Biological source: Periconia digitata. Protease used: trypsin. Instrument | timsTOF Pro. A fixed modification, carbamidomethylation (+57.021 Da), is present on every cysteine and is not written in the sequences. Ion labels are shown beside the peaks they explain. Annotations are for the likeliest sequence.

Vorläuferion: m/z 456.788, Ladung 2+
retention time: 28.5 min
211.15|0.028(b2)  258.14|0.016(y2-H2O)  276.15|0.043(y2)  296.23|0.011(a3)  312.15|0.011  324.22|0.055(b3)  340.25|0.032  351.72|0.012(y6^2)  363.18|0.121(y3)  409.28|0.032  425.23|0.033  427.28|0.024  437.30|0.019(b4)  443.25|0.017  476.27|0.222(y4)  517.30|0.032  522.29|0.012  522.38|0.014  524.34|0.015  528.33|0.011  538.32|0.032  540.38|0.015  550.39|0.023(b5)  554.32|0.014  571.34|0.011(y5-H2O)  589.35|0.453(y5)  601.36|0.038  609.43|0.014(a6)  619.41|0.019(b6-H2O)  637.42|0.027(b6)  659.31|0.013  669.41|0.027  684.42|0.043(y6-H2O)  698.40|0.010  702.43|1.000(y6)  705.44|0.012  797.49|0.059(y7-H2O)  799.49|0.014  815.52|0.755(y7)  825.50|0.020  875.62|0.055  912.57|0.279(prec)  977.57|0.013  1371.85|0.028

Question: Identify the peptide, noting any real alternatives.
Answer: PLILLSEK, very strong, 99%

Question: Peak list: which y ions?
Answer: y2, y3, y4, y5, y6 and y7.

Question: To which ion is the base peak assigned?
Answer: Identity of m/z 702.43: y6 - the last 6 residues (ILLSEK), charge 1+.

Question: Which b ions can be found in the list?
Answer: b2, b3, b4, b5 and b6.